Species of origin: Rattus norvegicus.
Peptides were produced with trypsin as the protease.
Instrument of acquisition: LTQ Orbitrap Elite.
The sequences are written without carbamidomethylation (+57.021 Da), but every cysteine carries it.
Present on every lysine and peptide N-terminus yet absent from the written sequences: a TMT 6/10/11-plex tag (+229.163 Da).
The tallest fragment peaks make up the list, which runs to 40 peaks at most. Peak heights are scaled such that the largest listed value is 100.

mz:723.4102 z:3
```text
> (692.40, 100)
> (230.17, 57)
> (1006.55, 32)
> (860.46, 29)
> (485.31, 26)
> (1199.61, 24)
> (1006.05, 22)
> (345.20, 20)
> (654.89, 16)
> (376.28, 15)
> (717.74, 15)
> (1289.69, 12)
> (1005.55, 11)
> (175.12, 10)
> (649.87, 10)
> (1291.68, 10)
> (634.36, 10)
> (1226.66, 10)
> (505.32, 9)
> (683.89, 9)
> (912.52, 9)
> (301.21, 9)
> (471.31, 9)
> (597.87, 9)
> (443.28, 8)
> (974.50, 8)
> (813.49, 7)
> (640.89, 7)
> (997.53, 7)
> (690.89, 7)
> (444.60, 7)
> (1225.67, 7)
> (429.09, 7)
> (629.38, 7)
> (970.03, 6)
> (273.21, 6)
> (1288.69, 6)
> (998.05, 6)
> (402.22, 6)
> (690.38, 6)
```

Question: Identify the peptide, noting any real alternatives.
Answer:
1) DGPLKPQNPEEEK: 99%

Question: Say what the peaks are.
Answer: 230.17 is tag ion; 345.20 is b1; 376.28 is y1; 402.22 is b2; 485.31 is b5++; 505.32 is y2; 597.87 is b7++; 634.36 is y3; 654.89 is b8++; 717.74 is prec-NH3+++; 860.46 is y5; 912.52 is y12++; 974.50 is y6; 1199.61 is y8

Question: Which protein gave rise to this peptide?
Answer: Zinc transporter SLC39A7 (Slc39a7, Q6MGB4), residues 297 to 309.